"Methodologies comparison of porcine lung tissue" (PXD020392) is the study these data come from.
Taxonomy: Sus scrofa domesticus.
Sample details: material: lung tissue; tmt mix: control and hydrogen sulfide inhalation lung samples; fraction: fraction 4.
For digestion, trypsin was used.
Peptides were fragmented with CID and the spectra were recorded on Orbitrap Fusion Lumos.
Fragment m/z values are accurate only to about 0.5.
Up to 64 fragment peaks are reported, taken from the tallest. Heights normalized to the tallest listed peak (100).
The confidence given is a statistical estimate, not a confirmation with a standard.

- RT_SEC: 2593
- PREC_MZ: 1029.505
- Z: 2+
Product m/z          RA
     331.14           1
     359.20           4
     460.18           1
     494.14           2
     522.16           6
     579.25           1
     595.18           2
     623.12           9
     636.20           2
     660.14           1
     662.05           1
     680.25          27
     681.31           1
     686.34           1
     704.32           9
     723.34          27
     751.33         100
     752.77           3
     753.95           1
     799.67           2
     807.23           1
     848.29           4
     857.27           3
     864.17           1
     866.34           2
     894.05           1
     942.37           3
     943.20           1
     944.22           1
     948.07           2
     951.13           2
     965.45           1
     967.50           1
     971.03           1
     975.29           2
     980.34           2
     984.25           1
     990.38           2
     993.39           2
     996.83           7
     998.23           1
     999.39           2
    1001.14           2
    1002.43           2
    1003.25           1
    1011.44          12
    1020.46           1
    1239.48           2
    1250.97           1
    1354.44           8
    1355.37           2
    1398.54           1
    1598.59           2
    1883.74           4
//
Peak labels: [(704.32, "y4"), (848.29, "y13-18(2+)"), (857.27, "y13(2+)"), (942.37, "b13(2+)"), (1239.48, "b9"), (1354.44, "b10"), (1355.37, "b10 M+1"), (1883.74, "b13")]
Best candidate: (tmt)-DDSLFSSEEDGK(tmt)DR, probability 90%
Mods: a TMT 6/10/11-plex tag on the N-terminus and a TMT 6/10/11-plex tag on K12 | Elemental formula: C80[13C]8H138N20[15N]2O34 | Explained intensity: 12% | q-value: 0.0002